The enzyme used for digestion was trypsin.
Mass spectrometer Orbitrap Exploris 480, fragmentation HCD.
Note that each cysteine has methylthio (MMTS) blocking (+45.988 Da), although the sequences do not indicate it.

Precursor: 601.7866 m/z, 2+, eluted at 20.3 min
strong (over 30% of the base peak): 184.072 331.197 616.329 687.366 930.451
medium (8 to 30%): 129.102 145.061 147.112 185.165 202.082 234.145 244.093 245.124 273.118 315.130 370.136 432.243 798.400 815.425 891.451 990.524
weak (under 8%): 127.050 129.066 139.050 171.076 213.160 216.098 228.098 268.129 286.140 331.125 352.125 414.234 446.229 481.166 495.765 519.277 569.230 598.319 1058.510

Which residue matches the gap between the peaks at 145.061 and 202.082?
The spacing comes out at 57.021. That corresponds to glycine (G), residue mass 57.021.

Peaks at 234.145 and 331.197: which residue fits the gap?
Gap 97.052: proline (P), residue mass 97.053.

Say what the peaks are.
y1	147.112
y2	234.145
y3	331.197
y4	432.243
y5	519.277
y6	616.329
y7	687.366
y8	815.425
y9	930.451
y11	1058.510
b2	145.061
b3	202.082
b4	273.118
y1-H2O	129.102
y4-H2O	414.234
y6-H2O	598.319
y8-NH3	798.400
b2-H2O	127.050
b3-H2O	184.072
b5-H2O	370.136
b7-H2O	569.230
a4	245.124
internal GA	129.066
internal SGA	216.098
internal DQ	244.093
internal PST-H2O	268.129
internal PST	286.140
internal ADQ	315.130
internal SGAD	331.125

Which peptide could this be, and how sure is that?
GSGADQAPSTPSK (99%)

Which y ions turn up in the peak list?
y1, y2, y3, y4, y5, y6, y7, y8, y9 and y11.

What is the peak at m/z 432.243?
The peak at m/z 432.243 is assigned to y4, which represents the last 4 residues (TPSK), charge 1+.

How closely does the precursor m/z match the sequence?
A theoretical m/z of 601.7860 puts the error at +1.0 ppm.

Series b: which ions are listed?
b2, b3 and b4.